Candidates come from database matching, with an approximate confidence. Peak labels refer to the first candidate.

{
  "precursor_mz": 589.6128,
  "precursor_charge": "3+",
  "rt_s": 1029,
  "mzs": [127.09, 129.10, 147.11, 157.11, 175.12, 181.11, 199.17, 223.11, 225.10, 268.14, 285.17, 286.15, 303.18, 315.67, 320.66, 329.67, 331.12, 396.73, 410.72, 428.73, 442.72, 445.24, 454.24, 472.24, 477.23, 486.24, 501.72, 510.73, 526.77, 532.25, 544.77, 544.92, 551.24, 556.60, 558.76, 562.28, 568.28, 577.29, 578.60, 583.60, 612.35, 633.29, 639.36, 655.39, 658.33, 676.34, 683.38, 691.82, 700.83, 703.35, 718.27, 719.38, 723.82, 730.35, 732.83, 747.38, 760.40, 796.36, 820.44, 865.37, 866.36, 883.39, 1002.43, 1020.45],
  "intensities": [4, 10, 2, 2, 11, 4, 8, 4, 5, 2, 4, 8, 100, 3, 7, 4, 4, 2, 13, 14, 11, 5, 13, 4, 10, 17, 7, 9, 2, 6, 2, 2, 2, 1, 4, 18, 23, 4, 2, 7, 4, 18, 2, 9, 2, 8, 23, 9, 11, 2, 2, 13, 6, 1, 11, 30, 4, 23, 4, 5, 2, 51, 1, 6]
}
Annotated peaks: 303.18 is y2; 883.39 is y7; 747.38 is b7; 796.36 is y6; 683.38 is b7-CH4SO; 568.28 is prec-CH4SO+++; 633.29 is y5; 486.24 is b9++; 719.38 is a7; 732.83 is b13++; 175.12 is y1; 442.72 is b8++; 477.23 is b9-H2O++; 510.73 is y8++; 286.15 is y2-NH3; 676.34 is b6; 583.60 is prec-H2O+++; 501.72 is y8-H2O++; 1020.45 is y8; 723.82 is b13-H2O++; 532.25 is y4; 225.10 is internal HS; 865.37 is y7-H2O; 612.35 is b6-CH4SO; 820.44 is b8-CH4SO; 329.67 is b6-H2O++; 331.12 is internal TND; 285.17 is y2-H2O; 558.76 is b10-H2O++; 866.36 is y7-NH3; 658.33 is b6-H2O; 157.11 is y1-H2O; 730.35 is b7-NH3; 1002.43 is y8-H2O
Best match: RGLM(ox)TTAHSYTNDQR
How sure: very high, 99%
Calculated mass: 1765.8166 Da
Error: -0.0 ppm
Intensity explained: 73%
Bond coverage: 8 of 14
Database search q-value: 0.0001
Observed mass: 1765.817 Da
Residues whose order the peaks leave open: R1-T6, N12-D13

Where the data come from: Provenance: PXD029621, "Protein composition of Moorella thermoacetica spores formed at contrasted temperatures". The biological material was derived from Moorella thermoacetica ATCC 39073. Recorded for this sample: strain: ATCC 39073; material: spores; treatment: sporulation at 55 °C; medium: meat liver agar; extract: total spore protein extract. Digestion enzyme: trypsin. Run on Exactive Plus, fragmented with HCD.